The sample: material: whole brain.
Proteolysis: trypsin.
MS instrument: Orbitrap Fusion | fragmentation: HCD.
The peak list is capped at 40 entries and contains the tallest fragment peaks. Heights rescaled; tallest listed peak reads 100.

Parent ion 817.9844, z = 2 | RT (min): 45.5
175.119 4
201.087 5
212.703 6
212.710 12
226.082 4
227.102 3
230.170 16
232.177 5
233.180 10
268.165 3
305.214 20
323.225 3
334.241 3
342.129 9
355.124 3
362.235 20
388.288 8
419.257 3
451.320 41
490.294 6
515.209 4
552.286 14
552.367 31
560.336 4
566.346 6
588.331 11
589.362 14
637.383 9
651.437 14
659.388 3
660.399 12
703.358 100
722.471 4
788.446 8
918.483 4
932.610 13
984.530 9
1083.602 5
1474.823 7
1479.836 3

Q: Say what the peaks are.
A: 451.320 y1 +K[TMTpro], 552.367 y2 +T, 651.437 y3 +V, 722.471 y4 +A, 932.610 y6 +IP, 362.235 b1 +[TMTpro]-G, 588.331 b3 +PE, 703.358 b4 +D, 984.530 b7 +IPA, 1083.602 b8 +V, 334.241 a1, 560.336 a3, 227.102 int PE, 268.165 int PAV, 342.129 int PED, 305.214 cleaved tag

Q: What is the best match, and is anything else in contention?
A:
  [TMTpro]-GPEDIPAVTK[TMTpro], almost certain